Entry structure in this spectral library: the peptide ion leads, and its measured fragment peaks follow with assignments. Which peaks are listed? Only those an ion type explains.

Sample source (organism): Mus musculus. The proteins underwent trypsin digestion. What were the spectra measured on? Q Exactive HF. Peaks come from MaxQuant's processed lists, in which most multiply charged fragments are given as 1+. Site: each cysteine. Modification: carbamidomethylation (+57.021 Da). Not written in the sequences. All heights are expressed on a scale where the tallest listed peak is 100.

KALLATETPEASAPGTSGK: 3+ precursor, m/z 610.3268
    102.06 ... 5 imm. E
    129.10 ... 21 y1-H2O
    130.09 ... 3 y1-NH3
    131.08 ... 3 internal AS-CO
    141.10 ... 4 internal AP-CO
    147.11 ... 6 y1
    155.08 ... 3 internal PG
    157.13 ... 3 internal AL-CO
    159.08 ... 7 internal AS
    169.10 ... 6 internal AP
    185.13 ... 5 internal AL
    199.11 ... 18 internal TP
    199.18 ... 12 internal LL-CO
    200.14 ... 3 b2
    203.10 ... 3 internal TE-CO
    204.13 ... 4 y2
    213.09 ... 3 internal TE-H2O
    227.10 ... 34 internal PE
    227.18 ... 4 internal LL
    231.10 ... 3 internal TE
    256.13 ... 3 internal SAP
    291.17 ... 8 y3
    298.14 ... 15 internal PEA
    313.22 ... 3 b3
    385.17 ... 3 internal PEAS
    392.21 ... 3 y4
    426.31 ... 7 b4
    449.24 ... 6 y5
    497.35 ... 10 b5
    528.28 ... 9 y6-H2O
    546.29 ... 100 y6
    580.38 ... 3 b6-H2O
    598.39 ... 5 b6
    617.33 ... 15 y7
    704.36 ... 24 y8
    709.43 ... 7 b7-H2O
    727.44 ... 15 b7
    775.40 ... 26 y9
    810.47 ... 13 b8-H2O
    828.48 ... 29 b8
    886.43 ... 3 y10-H2O
    904.44 ... 9 y10
    983.48 ... 8 y11-H2O
    1001.49 ... 35 y11
    1054.58 ... 6 b10
Confidence: 0.99

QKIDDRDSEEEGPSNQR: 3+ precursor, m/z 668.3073
    101.07 ... 11 a1
    102.06 ... 12 imm. E
    175.12 ... 40 y1
    231.10 ... 7 internal EE-CO
    239.15 ... 80 b2-H2O
    240.13 ... 65 b2-NH3
    241.08 ... 5 internal EE-H2O
    259.09 ... 5 internal EE
    301.16 ... 33 y5++
    303.18 ... 5 y2
    329.67 ... 39 y6++
    353.22 ... 9 b3-NH3
    468.25 ... 6 b4-NH3
    504.25 ... 11 y4
    535.74 ... 12 b9-NH3++
    600.26 ... 8 b10-NH3++
    601.31 ... 67 y5
    658.33 ... 94 y6
    702.31 ... 11 y12++
    750.82 ... 7 y13-H2O++
    787.37 ... 30 y7
    898.40 ... 8 y8-H2O
    916.41 ... 9 y8
    937.93 ... 7 y16++
    1132.49 ... 8 y10
    1328.57 ... 21 b11-NH3
    1518.65 ... 67 y13
    1633.67 ... 54 y14
    1746.76 ... 100 y15
Confidence: 0.99